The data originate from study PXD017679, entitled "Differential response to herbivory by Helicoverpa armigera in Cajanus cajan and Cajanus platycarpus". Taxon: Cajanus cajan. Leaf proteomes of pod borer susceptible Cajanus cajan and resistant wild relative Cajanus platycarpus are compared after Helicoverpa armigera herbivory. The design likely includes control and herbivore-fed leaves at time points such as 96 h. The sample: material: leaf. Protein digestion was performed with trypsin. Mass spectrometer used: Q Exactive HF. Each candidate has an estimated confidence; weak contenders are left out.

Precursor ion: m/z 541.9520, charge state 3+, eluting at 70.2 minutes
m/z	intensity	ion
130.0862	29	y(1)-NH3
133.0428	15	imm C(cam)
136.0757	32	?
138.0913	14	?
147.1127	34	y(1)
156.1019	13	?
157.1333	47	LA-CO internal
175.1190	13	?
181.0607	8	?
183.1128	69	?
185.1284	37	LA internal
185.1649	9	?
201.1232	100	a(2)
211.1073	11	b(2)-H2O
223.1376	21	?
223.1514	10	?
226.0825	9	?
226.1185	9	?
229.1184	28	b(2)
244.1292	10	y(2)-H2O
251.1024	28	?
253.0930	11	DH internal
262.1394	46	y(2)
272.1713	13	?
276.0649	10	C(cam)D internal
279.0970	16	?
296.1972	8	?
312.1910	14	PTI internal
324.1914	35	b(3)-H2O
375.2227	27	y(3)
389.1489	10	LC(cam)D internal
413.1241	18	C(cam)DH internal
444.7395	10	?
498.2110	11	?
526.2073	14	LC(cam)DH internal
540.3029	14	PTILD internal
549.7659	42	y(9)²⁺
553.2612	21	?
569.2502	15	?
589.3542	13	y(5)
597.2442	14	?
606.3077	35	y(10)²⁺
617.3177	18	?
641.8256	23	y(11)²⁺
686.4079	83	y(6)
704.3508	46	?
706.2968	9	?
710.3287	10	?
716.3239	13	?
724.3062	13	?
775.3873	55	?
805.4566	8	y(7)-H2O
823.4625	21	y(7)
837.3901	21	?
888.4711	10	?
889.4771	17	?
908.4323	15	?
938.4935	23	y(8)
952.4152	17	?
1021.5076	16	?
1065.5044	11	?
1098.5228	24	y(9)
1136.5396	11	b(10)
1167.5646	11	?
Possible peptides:
* EVLALC(cam)DHPTILDK, 0.99
Modifications: carbamidomethylation on C6; Precursor error: +0.2 ppm; Intensity explained: 56%; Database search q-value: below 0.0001; Protein: Alanine aminotransferase 1 (KK1_034906, A0A151RM93); Residues whose order the peaks leave open: E1-V2